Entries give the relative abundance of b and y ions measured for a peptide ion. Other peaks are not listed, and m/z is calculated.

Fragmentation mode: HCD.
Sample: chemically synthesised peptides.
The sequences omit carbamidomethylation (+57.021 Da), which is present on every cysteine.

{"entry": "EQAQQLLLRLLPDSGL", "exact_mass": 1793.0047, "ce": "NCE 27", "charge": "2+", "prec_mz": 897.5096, "mzs": [132.102, 189.123, 258.108, 276.155, 329.146, 391.182, 457.204, 488.235, 540.812, 585.263, 597.354, 601.319, 653.896, 698.347, 702.422, 714.403, 803.452, 811.431, 831.962, 870.504, 924.515, 983.588, 1080.616, 1096.672, 1193.700, 1209.757, 1306.784, 1337.815, 1465.874, 1518.864, 1536.911, 1605.896], "intensities": [15, 16, 57, 53, 28, 23, 16, 999, 69, 14, 46, 80, 11, 19, 2, 7, 4, 15, 3, 71, 7, 66, 30, 68, 54, 51, 470, 44, 18, 5, 33, 2], "assignment": ["y1", "y2", "b2", "y3", "b3", "y4", "b4", "y5", "b9^2", "b5", "b10^2", "y6", "b11^2", "b6", "b12^2", "y7", "b14^2", "b7", "b15^2", "y8", "b8", "y9", "b9", "y10", "b10", "y11", "b11", "y12", "y13", "b13", "y14", "b14"]}

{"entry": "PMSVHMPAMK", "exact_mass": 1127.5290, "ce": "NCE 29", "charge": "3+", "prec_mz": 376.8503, "mzs": [147.113, 223.625, 229.101, 276.634, 278.153, 316.133, 342.154, 349.190, 357.675, 390.680, 407.209, 415.201, 426.199, 446.243, 450.725, 516.245, 552.260, 577.284, 683.300, 714.343, 813.411, 851.390, 900.443], "intensities": [538, 183, 204, 692, 553, 262, 130, 239, 297, 79, 70, 260, 98, 999, 78, 99, 442, 272, 190, 150, 16, 69, 24], "assignment": ["y1", "y4^2", "b2", "b5^2", "y2", "b3", "b6^2", "y3", "y6^2", "b7^2", "y7^2", "b4", "b8^2", "y4", "y8^2", "y9^2", "b5", "y5", "b6", "y6", "y7", "b8", "y8"]}

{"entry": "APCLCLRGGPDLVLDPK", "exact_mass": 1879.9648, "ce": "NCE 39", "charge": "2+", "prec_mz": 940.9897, "mzs": [147.113, 169.097, 244.166, 329.128, 359.193, 442.212, 472.277, 599.279, 602.242, 655.821, 715.327, 871.428, 928.449, 985.471, 1197.550, 1310.634, 1409.703, 1522.787, 1637.814], "intensities": [242, 38, 999, 79, 32, 33, 13, 71, 18, 13, 24, 47, 13, 26, 324, 64, 33, 15, 156], "assignment": ["y1", "b2", "y2", "b3", "y3", "b4", "y4", "b11^2", "b5", "b12^2", "b6", "b7", "b8", "b9", "b11", "b12", "b13", "b14", "b15"]}

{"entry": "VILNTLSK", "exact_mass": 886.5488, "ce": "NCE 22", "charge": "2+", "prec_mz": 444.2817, "mzs": [147.113, 213.160, 234.145, 326.244, 338.205, 347.229, 394.747, 440.287, 448.277, 541.334, 562.320, 654.419, 675.404, 741.451, 788.488], "intensities": [33, 340, 22, 17, 13, 9, 34, 3, 22, 3, 103, 2, 999, 1, 110], "assignment": ["y1", "b2", "y2", "b3", "y6^2", "y3", "y7^2", "b4", "y4", "b5", "y5", "b6", "y6", "b7", "y7"]}

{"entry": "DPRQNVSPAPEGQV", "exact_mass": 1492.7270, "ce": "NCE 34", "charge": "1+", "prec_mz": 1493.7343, "mzs": [497.247, 529.262, 600.299, 697.352, 784.384, 1125.553, 1191.575, 1281.655, 1378.707], "intensities": [4, 46, 5, 39, 22, 6, 11, 13, 999], "assignment": ["b4", "y5", "y6", "y7", "y8", "y11", "b11", "y12", "y13"]}

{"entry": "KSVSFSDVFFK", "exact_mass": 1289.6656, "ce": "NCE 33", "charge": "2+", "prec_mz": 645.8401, "mzs": [147.113, 216.134, 294.181, 315.203, 402.235, 441.250, 540.318, 549.303, 655.345, 742.377, 751.362, 850.430, 889.445, 976.477, 997.499, 1075.546, 1144.567, 1162.578], "intensities": [521, 192, 847, 134, 71, 616, 445, 63, 122, 341, 349, 440, 323, 999, 354, 577, 179, 992], "assignment": ["y1", "b2", "y2", "b3", "b4", "y3", "y4", "b5", "y5", "y6", "b7", "b8", "y7", "y8", "b9", "y9", "b10", "y10"]}

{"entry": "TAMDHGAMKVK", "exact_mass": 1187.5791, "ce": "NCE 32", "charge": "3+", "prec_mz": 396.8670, "mzs": [147.113, 173.092, 246.181, 374.276, 385.721, 419.159, 443.234, 505.317, 508.754, 544.273, 576.354, 613.240, 633.375, 684.277, 770.434, 815.317, 885.461], "intensities": [997, 553, 480, 139, 999, 11, 390, 155, 564, 483, 135, 16, 762, 43, 230, 18, 182], "assignment": ["y1", "b2", "y2", "y3", "y7^2", "b4", "y8^2", "y4", "y9^2", "y10^2", "y5", "b6", "y6", "b7", "y7", "b8", "y8"]}